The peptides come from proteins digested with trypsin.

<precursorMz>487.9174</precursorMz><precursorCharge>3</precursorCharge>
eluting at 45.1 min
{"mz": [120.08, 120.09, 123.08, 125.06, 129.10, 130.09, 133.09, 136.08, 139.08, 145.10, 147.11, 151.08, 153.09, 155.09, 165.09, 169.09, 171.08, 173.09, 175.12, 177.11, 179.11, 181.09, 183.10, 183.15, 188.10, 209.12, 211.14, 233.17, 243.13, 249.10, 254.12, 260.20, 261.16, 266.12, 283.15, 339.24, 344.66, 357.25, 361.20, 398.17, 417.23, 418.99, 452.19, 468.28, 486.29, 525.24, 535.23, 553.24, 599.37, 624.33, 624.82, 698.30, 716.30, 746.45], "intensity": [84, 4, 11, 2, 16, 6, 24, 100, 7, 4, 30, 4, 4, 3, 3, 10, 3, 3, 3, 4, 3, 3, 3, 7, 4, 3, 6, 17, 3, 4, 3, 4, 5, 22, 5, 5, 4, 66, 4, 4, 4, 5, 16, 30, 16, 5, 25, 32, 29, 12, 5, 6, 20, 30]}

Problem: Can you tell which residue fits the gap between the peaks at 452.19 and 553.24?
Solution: The two peaks differ by 101.05; this matches threonine (T), residue mass 101.05.

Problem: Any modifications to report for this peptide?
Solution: The answer is no.

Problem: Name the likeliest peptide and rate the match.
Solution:
1) HQGETYFIEPLK (0.99)

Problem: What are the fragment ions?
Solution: 120.08: immonium F | 129.10: y(1)-H2O | 130.09: y(1)-NH3 | 136.08: immonium Y | 147.11: y(1) | 183.15: int. PL-CO | 211.14: int. PL | 233.17: int. FI-CO | 243.13: int. IE | 249.10: b(2)-NH3 | 260.20: y(2) | 261.16: int. FI | 266.12: b(2) | 339.24: y(3)-H2O | 357.25: y(3) | 452.19: b(4) | 468.28: y(4)-H2O | 486.29: y(4) | 525.24: a(5) | 535.23: b(5)-H2O | 553.24: b(5) | 599.37: y(5) | 698.30: b(6)-H2O | 716.30: b(6) | 746.45: y(6)

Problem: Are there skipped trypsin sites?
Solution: Missed cleavages: none.

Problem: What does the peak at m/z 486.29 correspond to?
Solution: mz=486.29; ion=y(4); description=the last 4 residues (EPLK), charge 1+

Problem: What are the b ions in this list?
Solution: b2, b4, b5 and b6.

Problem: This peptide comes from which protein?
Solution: Uncharacterized protein (A0A8C6XIZ9, Naja naja), residues 136 to 147; number of other genes with the same peptide: 1.